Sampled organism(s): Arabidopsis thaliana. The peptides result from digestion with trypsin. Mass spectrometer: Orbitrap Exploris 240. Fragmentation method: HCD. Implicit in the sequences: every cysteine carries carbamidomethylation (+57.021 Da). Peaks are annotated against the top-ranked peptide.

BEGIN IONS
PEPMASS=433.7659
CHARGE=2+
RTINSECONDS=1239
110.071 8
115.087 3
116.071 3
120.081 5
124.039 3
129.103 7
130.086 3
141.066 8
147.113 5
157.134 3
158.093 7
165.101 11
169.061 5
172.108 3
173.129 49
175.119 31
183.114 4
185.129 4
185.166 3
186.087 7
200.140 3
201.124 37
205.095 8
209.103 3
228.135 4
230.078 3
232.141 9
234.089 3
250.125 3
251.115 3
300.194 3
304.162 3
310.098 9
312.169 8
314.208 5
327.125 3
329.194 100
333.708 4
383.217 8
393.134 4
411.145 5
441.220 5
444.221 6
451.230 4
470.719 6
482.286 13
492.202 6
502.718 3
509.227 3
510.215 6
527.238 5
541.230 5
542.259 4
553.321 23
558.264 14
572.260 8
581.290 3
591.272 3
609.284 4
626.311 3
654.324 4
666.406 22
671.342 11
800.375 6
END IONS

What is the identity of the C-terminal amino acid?
R, arginine.

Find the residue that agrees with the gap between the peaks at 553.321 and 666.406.
The spacing of 113.085 matches leucine or isoleucine (L/I), whose residue mass is 113.084.

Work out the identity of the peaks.
173.13: a2, 201.12: b2, 175.12: y1, 553.32: y5, 666.41: y6, 482.29: y4, 383.22: y3, 110.07: imm. H, 158.09: y1-NH3, 314.21: b3, 333.71: y6++, 183.11: b2-H2O

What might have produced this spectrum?
SLLAVAHR (0.99)

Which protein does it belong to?
Importin subunit beta-1 (KPNB1, Q9FJD4), residues 507 to 514.